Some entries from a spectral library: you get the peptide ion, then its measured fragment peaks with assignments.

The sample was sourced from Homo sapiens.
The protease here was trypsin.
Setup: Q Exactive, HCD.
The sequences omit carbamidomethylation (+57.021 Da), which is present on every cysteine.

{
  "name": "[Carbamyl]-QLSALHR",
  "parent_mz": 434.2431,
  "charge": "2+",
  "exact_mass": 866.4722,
  "mz_values": [706.390, 696.414, 679.390, 678.405, 635.351, 612.345, 583.331, 566.301, 516.297, 515.294, 506.309, 496.299, 431.237, 425.731, 425.262, 425.217, 416.724, 408.188, 404.226, 403.735, 395.220, 393.224, 361.117, 355.161, 354.177, 337.150, 327.166, 312.177, 309.155, 295.151, 292.169, 285.155, 268.129, 252.146, 248.653, 240.134, 232.075, 223.107, 215.139, 214.155, 204.080, 201.123, 199.180, 197.128, 196.144, 187.053, 175.119, 173.056, 172.072, 171.149, 169.133, 158.092, 155.045, 147.113, 145.061, 144.077, 141.066, 136.076, 133.043, 130.086, 129.102, 129.066, 127.050, 120.081],
  "intensity_values": [98, 725, 34, 33, 195, 50, 999, 53, 38, 34, 116, 521, 38, 143, 338, 52, 47, 58, 162, 155, 47, 110, 34, 117, 34, 171, 60, 310, 77, 69, 79, 109, 38, 41, 43, 233, 65, 154, 41, 49, 199, 55, 41, 84, 34, 48, 493, 88, 750, 38, 52, 54, 35, 54, 44, 298, 57, 98, 66, 35, 130, 102, 52, 106],
  "label": ["", "y6", "y6-NH3", "y6-H2O", "", "", "y5", "y5-NH3", "", "", "", "y4", "", "precursor-NH3^2", "y3", "b4-H2O", "", "", "", "", "", "", "", "b3-NH3", "b3-H2O", "", "", "y2", "", "y2-NH3", "y5^2", "b2", "b2-NH3", "", "y4^2", "", "", "", "", "", "", "int LS", "", "", "", "", "y1", "", "b1", "", "", "y1-NH3", "", "", "", "a1", "", "", "", "", "", "", "", ""]
}
Estimated probability: 85%

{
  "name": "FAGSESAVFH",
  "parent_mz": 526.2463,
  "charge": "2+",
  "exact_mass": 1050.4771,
  "mz_values": [904.415, 886.411, 874.248, 858.391, 833.378, 815.368, 797.359, 776.353, 767.373, 689.324, 678.312, 671.317, 660.300, 639.311, 602.284, 561.233, 560.282, 551.331, 531.240, 513.230, 503.245, 497.761, 473.251, 468.210, 439.213, 432.172, 414.161, 408.187, 402.213, 396.152, 379.676, 379.126, 369.176, 327.130, 303.145, 285.134, 276.134, 258.144, 256.092, 244.166, 242.150, 240.134, 240.098, 229.119, 219.112, 217.081, 216.098, 215.139, 201.123, 199.071, 195.076, 191.118, 183.113, 175.119, 173.128, 159.076, 156.077, 147.113, 145.061, 136.076, 130.086, 129.102, 129.066, 120.081],
  "intensity_values": [89, 19, 16, 30, 200, 32, 13, 38, 16, 46, 15, 20, 20, 20, 14, 16, 91, 15, 28, 27, 14, 16, 48, 14, 18, 26, 37, 21, 58, 13, 25, 15, 14, 17, 351, 45, 39, 27, 23, 17, 16, 15, 13, 18, 227, 30, 23, 17, 31, 20, 56, 484, 17, 68, 23, 13, 277, 50, 21, 67, 40, 106, 23, 999],
  "label": ["y9", "y9-H2O", "", "", "y8", "y8-H2O", "", "y7", "", "y6", "", "y6-H2O", "", "", "", "b6-H2O", "y5", "", "", "", "", "", "y4", "", "", "", "", "y8-H2O^2", "y3", "", "y7-H2O^2", "", "", "", "y2", "y2-H2O", "b3", "int SAV", "", "", "", "int SAV-H2O", "", "", "b2", "int SE", "int AGS", "", "", "int SE-H2O", "", "a2", "", "", "", "int SA", "y1", "", "int GS", "", "", "", "int AG", "imm. F"]
}
Estimated probability: 99%

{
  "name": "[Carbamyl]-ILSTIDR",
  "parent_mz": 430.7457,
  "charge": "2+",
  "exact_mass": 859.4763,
  "mz_values": [704.393, 686.381, 668.372, 591.309, 555.286, 504.277, 477.206, 468.199, 443.162, 413.076, 412.848, 411.848, 403.228, 383.297, 361.025, 360.028, 359.028, 344.976, 343.997, 342.019, 340.799, 301.142, 298.201, 278.148, 270.181, 242.138, 227.039, 225.043, 216.123, 210.950, 208.953, 199.180, 178.250, 178.169, 176.092, 175.119, 168.055, 167.055, 159.065, 157.097, 149.045, 149.023, 147.112, 133.086, 133.065, 130.086, 129.102, 123.117, 120.081],
  "intensity_values": [283, 21, 20, 431, 20, 90, 22, 17, 20, 86, 110, 74, 27, 17, 643, 804, 357, 26, 18, 23, 19, 17, 18, 20, 25, 35, 18, 20, 999, 56, 115, 62, 15, 16, 27, 164, 28, 203, 32, 236, 29, 60, 19, 30, 16, 14, 396, 177, 23],
  "label": ["y6", "", "", "y5", "", "y4", "", "", "", "", "", "", "y3", "", "", "", "", "", "", "", "", "", "", "", "b2", "", "", "", "", "", "", "", "", "", "", "y1", "", "", "", "b1", "", "", "", "", "", "", "a1", "", ""]
}
Estimated probability: 85%